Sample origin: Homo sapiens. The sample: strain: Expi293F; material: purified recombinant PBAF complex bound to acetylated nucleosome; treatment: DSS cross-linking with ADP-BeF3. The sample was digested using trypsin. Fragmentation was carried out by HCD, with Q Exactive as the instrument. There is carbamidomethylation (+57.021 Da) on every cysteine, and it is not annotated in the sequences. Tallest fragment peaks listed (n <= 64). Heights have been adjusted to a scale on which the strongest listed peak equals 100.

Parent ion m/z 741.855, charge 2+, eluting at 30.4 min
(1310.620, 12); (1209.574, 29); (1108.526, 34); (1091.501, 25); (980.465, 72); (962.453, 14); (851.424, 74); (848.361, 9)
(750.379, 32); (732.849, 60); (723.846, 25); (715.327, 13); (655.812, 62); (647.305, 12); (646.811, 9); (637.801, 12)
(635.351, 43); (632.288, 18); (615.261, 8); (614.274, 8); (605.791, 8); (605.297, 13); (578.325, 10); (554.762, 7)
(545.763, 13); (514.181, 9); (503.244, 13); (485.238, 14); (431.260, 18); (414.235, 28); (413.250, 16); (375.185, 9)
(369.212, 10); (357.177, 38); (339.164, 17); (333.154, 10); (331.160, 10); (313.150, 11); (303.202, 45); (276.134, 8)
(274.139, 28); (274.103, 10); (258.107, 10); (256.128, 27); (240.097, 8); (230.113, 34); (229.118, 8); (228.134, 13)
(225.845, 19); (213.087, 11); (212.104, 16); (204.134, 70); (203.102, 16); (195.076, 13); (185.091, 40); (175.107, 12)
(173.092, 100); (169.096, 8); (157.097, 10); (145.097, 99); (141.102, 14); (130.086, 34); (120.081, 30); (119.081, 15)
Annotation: nothing assigned
Peptide: unidentified